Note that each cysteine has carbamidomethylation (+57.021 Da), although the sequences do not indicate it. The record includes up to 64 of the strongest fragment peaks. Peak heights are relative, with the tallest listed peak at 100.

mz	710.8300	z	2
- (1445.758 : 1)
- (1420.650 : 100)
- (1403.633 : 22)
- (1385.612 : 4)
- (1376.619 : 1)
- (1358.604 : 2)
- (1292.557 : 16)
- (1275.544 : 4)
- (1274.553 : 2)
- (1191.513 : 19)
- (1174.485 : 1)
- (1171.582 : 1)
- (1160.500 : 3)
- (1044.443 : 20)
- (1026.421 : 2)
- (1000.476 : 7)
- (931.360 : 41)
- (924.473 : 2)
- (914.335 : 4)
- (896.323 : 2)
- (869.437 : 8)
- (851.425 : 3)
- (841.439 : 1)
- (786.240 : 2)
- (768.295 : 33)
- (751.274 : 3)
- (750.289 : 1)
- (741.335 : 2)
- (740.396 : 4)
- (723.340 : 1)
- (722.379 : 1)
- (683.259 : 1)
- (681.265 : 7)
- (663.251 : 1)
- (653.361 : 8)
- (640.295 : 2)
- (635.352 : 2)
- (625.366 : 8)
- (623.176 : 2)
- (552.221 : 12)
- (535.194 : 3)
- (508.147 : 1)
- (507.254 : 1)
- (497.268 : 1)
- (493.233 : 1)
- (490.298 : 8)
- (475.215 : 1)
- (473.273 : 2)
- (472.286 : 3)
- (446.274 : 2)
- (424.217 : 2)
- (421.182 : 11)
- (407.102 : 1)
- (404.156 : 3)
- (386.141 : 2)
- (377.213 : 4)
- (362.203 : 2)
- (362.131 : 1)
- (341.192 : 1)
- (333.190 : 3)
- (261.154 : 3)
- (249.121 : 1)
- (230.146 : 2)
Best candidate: KTFLYSEMCNK, confident, 99%
Mods: only the fixed ones; Error: -5.1 ppm; Intensity explained: 85%; Protein: A-kinase anchor protein 4 (Akap4, Q60662); Protein positions: 297-307; Order taken from the database: none
Assignments: 230.146 = b2, 249.121 = int(TF), 261.154 = y2, 362.203 = int(TFL), 377.213 = b3, 404.156 = y3-NH3, 421.182 = y3, 472.286 = b4-H2O, 473.273 = b4-NH3, 490.298 = b4, 508.147 = int(SEMC), 535.194 = y4-NH3, 552.221 = y4, 625.366 = a5, 635.352 = b5-H2O, 653.361 = b5, 663.251 = y5-H2O, 681.265 = y5, 722.379 = b6-H2O, 740.396 = b6, 750.289 = y6-H2O, 751.274 = y6-NH3, 768.295 = y6, 841.439 = a7, 851.425 = b7-H2O, 869.437 = b7, 914.335 = y7-NH3, 931.360 = y7, 1000.476 = b8, 1026.421 = y8-H2O, 1044.443 = y8, 1160.500 = b9, 1174.485 = y9-NH3, 1191.513 = y9, 1274.553 = b10, 1275.544 = y10-NH3, 1292.557 = y10, 1420.650 = p

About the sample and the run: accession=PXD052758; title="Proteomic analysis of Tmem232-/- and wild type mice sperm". The sample originates from Mus musculus. Cleaved with trypsin. The instrument in this experiment was timsTOF Pro. Charge deconvolution was applied to those fragments whose charge was readable.